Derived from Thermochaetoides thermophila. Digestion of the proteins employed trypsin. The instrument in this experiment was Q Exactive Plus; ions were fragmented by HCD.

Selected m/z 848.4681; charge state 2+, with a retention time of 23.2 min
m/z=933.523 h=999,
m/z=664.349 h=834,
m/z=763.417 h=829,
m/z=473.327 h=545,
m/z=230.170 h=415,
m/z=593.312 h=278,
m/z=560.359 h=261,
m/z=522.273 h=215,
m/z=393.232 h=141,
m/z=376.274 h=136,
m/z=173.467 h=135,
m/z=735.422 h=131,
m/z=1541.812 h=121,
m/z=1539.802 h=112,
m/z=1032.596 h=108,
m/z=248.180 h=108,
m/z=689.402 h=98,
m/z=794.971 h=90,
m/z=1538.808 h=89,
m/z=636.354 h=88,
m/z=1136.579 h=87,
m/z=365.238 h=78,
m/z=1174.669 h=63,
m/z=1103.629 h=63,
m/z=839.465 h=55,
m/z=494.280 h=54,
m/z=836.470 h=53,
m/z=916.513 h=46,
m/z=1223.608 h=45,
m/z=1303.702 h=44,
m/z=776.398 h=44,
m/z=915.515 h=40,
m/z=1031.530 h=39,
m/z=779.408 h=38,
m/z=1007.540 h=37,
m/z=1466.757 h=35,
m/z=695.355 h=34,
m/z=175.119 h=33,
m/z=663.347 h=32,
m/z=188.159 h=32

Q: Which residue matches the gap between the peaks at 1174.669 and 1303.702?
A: The step is 129.033; glutamate (E) has residue mass 129.043 and matches it.

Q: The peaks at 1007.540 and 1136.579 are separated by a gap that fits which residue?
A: That is a gap of 129.039, so it matches glutamate (E) (residue mass 129.043).

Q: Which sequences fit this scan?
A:
#1 [TMT6plex]-YEAAVPFESPK[TMT6plex], probability 0.99

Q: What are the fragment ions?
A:
- 933.523: y6
- 664.349: b4
- 763.417: b5
- 473.327: y2
- 230.170: whole tag
- 593.312: b3
- 560.359: y3
- 522.273: b2
- 393.232: b1
- 376.274: y1
- 735.422: a5
- 1032.596: y7
- 689.402: y4
- 636.354: a4
- 1136.579: b8
- 365.238: a1
- 1174.669: y9
- 1103.629: y8
- 839.465: parent-H2O^2
- 494.280: a2
- 836.470: y5
- 916.513: y6-H2O 13C
- 1223.608: b9
- 1303.702: y10
- 915.515: y6-H2O
- 1007.540: b7